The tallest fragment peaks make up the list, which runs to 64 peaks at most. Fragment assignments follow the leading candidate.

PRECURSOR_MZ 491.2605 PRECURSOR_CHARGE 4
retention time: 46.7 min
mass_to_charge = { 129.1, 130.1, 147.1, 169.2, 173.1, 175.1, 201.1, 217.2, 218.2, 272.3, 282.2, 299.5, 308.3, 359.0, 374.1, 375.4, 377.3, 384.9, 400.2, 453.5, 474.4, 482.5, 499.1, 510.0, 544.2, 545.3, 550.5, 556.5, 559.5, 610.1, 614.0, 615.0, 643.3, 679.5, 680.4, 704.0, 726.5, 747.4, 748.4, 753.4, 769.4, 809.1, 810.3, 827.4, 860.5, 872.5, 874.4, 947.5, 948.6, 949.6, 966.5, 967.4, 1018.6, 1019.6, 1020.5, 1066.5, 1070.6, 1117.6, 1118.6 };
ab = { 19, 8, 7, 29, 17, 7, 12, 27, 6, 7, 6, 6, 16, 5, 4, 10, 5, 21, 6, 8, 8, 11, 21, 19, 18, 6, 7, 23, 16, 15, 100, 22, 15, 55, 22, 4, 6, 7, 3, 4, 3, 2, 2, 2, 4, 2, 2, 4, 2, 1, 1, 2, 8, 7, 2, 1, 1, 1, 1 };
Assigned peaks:
147.1 y1
377.3 y3
747.4 y6
860.5 y7
947.5 y8
474.4 y8 2+
1018.6 y9
510.0 y9 2+
1117.6 y10
559.5 y10 2+
610.1 y11 2+
282.2 b3
544.2 b5
643.3 b6
129.1 y1-H2O
550.5 y10-H2O 2+
827.4 b8-H2O
499.1 b10-H2O 2+
545.3 b5 iso1
748.4 y6 iso1
948.6 y8 iso1
Candidate sequences:
- SGHFDVTTVASIKEITEK, firm
Mods: none
Monoisotopic mass: 1961.0106 Da
Cleavages seen: 11 of 17
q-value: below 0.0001
Protein: Disks large homolog 5 (Dlg5, E9Q9R9)

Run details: The sample was obtained from Mus musculus. The sample: strain: TX1072 female embryonic stem cell line or derived clone; material: embryonic stem cell nuclear extract; extract: anti-FLAG immunoprecipitation, on-bead digest. Proteolysis was carried out with trypsin. For these measurements the instrument was Orbitrap Fusion and fragmentation was done by HCD. Fragment m/z values are accurate only to about 0.5.